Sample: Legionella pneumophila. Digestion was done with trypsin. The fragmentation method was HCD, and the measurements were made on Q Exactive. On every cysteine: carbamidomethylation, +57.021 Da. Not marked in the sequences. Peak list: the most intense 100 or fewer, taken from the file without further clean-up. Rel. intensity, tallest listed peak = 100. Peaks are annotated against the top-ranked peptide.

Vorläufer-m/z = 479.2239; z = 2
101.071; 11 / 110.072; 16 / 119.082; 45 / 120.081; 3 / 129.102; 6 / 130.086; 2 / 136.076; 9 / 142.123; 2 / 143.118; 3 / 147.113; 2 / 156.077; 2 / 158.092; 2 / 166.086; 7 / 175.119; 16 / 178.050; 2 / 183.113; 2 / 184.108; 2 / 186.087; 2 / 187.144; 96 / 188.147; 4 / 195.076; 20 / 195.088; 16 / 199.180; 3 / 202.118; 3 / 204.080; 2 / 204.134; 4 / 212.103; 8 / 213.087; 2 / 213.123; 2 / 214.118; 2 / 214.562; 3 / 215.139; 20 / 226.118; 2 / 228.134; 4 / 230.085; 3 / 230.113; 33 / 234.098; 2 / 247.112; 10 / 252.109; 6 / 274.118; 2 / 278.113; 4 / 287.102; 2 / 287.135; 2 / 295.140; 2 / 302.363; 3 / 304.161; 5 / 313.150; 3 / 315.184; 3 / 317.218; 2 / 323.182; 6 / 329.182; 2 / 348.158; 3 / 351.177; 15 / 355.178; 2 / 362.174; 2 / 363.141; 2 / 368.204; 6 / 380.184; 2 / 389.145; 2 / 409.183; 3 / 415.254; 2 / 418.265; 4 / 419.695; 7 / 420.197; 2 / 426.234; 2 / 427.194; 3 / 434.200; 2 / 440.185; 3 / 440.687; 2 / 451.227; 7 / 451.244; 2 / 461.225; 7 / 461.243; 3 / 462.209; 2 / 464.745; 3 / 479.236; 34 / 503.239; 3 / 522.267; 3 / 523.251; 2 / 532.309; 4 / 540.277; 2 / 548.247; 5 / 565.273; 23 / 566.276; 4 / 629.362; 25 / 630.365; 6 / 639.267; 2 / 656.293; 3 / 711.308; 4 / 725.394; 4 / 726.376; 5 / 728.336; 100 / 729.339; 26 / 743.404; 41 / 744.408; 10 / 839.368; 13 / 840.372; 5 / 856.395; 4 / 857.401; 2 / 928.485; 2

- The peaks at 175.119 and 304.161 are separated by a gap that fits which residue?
  A residue mass of 129.043, that of glutamate (E), matches the observed gap of 129.042.

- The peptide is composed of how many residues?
  The peptide has 7 residues.

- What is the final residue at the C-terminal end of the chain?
  Arginine, i.e. R.

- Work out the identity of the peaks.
  y1: 175.119
y2: 304.161
y3: 451.227
y4: 565.273
y5: 728.336
y6: 856.395
b2: 230.113
y1-NH3: 158.092
y2-NH3: 287.135
y3-NH3: 434.200
y4-NH3: 548.247
y5-NH3: 711.308
y6-NH3: 839.368
y6-H2O²⁺: 419.695
b2-H2O: 212.103
b2-NH3: 213.087
a2: 202.118
immonium Q: 101.071
immonium F: 120.081
immonium Y: 136.076
y6-H2O²⁺ M+1: 420.197
y4 M+1: 566.276
y5 M+1: 729.339
y6-NH3 M+1: 840.372
y6 M+1: 857.401

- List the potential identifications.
  TQYNFER [0.99]

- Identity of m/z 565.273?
  m/z 565.273 is due to y4, that is, the last 4 residues (NFER), charge 1+.